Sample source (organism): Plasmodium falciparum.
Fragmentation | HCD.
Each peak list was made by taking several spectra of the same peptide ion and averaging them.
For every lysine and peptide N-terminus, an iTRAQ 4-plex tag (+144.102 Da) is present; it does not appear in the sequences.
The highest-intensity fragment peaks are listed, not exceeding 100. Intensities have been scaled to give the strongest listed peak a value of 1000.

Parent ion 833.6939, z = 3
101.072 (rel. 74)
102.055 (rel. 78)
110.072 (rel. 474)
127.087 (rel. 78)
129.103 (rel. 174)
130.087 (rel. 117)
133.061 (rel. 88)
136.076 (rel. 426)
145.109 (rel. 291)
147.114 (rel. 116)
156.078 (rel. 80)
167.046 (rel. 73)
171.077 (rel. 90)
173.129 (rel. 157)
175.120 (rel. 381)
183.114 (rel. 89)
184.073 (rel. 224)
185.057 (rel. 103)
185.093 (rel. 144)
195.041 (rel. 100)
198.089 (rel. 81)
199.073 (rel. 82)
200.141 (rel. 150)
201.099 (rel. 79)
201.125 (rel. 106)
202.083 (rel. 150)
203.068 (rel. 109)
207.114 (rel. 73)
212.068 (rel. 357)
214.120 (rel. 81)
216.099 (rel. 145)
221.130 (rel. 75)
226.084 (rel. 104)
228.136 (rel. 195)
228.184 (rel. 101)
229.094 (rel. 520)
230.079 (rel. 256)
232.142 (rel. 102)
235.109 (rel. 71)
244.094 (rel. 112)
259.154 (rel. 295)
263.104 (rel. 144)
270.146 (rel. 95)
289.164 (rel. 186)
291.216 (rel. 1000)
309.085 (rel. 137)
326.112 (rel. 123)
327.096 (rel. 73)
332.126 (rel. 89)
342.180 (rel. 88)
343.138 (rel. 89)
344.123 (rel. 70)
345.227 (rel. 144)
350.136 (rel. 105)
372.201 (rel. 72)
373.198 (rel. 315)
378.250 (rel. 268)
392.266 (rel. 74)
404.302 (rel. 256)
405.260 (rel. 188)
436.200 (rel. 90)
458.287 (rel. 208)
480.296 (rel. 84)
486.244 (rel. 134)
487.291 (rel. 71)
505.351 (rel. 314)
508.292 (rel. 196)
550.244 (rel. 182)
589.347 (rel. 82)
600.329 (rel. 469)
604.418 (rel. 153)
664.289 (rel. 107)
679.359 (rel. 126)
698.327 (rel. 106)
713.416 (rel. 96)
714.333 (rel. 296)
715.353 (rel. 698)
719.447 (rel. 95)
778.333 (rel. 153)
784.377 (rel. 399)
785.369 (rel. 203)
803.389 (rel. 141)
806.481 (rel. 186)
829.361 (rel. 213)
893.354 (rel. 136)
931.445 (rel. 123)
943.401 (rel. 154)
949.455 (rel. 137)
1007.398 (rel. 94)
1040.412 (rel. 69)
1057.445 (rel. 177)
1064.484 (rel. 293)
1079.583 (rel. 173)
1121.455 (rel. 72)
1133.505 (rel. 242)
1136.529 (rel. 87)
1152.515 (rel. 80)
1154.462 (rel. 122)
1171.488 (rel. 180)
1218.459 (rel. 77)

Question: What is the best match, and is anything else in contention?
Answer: NNLNDSFDSLNNNDNNNM[Oxidation]NR
Certainty: very high, 99%

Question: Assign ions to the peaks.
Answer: 175.120 is y1, 289.164 is y2, 436.200 is y3, 550.244 is y4, 664.289 is y5, 778.333 is y6, 893.354 is y7, 1007.398 is y8, 1121.455 is y9, 259.154 is b1, 373.198 is b2, 600.329 is b4, 715.353 is b5, 949.455 is b7, 1064.484 is b8, 372.201 is y3-CH4SO, 486.244 is y4-CH4SO, 714.333 is y6-CH4SO, 829.361 is y7-CH4SO, 943.401 is y8-CH4SO, 1057.445 is y9-CH4SO, 1171.488 is y10-CH4SO, 1218.459 is y10-NH3, 698.327 is b5-NH3, 784.377 is b6-H2O, 785.369 is b6-NH3, 931.445 is b7-H2O, 1133.505 is b9-H2O, 458.287 is a3, 332.126 is int DSF-H2O, 342.180 is int NLN, 343.138 is int NNN, 344.123 is int NND, 350.136 is int DSF, 145.109 is whole tag

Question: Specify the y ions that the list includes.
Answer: y1, y2, y3, y4, y5, y6, y7, y8 and y9.